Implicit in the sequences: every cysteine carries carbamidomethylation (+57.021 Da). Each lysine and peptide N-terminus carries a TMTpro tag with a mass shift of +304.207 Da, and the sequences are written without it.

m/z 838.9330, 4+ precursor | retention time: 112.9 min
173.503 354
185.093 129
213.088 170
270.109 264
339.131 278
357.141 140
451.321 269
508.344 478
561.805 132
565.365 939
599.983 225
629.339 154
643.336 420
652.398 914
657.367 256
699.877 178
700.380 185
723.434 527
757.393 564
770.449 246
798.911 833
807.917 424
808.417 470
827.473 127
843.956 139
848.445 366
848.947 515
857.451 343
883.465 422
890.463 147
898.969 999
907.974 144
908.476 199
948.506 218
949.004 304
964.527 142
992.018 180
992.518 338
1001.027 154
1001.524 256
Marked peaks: y(1) +K = 451.32, y(2) +G = 508.34, y(3) +G = 565.37, y(4) +S = 652.40, y(5) +A = 723.43, y(6) +C = 883.47, b(3) +TNH = 657.37, b(4) +I = 770.45, b(5) +G = 827.47, b(6) +H = 964.53, b(8)++ +TG = 561.81, b(9)++ +Y = 643.34, b(10)++ +L = 699.88, b(11)++ +N[Deamidated] = 757.39, b(12)++ +T = 807.92, b(13)++ +V = 857.45, b(14)++ +T = 907.97, b(16)++ +VS = 1001.03, b(12)-H2O++ = 798.91, b(13)-H2O++ = 848.45, b(14)-H2O++ = 898.97, b(15)-H2O++ = 948.51, b(15)-NH3++ = 949.00, b(16)-H2O++ = 992.02, b(16)-NH3++ = 992.52, int(SP) = 185.09, int(PD) = 213.09, int(PDG) = 270.11, int(SPDG) = 357.14, b(10)++ isotope = 700.38, b(12)++ isotope = 808.42, b(13)-H2O++ isotope = 848.95, b(14)++ isotope = 908.48, b(16)++ isotope = 1001.52
Match: TNHIGHTGYLN[Deamidated]TVTVSPDGSLCASGGK (prob. 0.98)
Modified residues: deamidation on N11; Error: +0.4 ppm; Share of listed intensity explained: 90%; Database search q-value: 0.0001; Neutral mass: 3351.703 Da; Residues the ladder does not order: T1-H3, T7-G8, V15-S16, P17-L21

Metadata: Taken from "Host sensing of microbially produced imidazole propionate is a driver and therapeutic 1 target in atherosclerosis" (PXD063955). Sampled organism(s): Mus musculus. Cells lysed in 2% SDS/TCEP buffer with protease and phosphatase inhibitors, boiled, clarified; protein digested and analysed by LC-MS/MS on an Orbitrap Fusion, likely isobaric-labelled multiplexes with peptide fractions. Protein digestion was performed with trypsin. Instrument = Orbitrap Fusion; fragmentation = HCD.